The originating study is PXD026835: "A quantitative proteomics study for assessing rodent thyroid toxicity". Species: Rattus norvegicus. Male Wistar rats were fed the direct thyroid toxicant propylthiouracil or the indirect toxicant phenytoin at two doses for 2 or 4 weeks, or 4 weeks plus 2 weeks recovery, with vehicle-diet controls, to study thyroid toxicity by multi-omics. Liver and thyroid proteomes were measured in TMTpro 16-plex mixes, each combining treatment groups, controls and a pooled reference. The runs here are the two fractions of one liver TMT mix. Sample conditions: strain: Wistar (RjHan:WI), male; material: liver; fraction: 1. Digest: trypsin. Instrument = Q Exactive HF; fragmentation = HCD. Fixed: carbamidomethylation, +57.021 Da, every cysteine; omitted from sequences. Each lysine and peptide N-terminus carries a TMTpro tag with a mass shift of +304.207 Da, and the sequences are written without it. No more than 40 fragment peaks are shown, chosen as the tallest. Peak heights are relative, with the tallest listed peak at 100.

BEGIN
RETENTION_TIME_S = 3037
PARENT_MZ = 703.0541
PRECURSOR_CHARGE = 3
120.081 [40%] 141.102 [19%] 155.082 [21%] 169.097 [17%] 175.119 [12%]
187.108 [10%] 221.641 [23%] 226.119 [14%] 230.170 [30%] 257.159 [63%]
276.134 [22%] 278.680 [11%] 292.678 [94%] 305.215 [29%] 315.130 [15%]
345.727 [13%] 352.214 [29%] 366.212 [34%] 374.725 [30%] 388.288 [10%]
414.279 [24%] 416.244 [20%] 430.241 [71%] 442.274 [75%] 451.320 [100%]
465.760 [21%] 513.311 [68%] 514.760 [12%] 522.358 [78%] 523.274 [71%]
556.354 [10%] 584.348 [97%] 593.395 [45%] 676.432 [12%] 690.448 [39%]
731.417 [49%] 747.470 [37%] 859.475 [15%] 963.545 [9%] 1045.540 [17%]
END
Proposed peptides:
#1 HAAFQADVSEGPAAK 99%
PTMs: only the fixed ones
Intensity explained: 89%
Bond coverage: 13 of 14
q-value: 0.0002
Taxon: Rattus norvegicus
Order taken from the database: S9-E10
Annotation: 120.081 (immonium F) | 141.102 (int. PA-CO) | 155.082 (int. GP) | 169.097 (int. PA) | 187.108 (int. VS) | 221.641 (b1²⁺) | 226.119 (int. GPA) | 257.159 (b2²⁺) | 276.134 (int. FQ) | 292.678 (b3²⁺) | 305.215 (whole tag) | 315.130 (int. QAD) | 345.727 (y4²⁺) | 366.212 (b4²⁺) | 414.279 (a1) | 430.241 (b5²⁺) | 442.274 (b1) | 451.320 (y1) | 465.760 (b6²⁺) | 513.311 (b2) | 514.760 (b7-NH3²⁺) | 522.358 (y2) | 523.274 (b7²⁺) | 556.354 (a3) | 584.348 (b3) | 593.395 (y3) | 690.448 (y4) | 731.417 (b4) | 747.470 (y5) | 859.475 (b5) | 963.545 (y7) | 1045.540 (b7)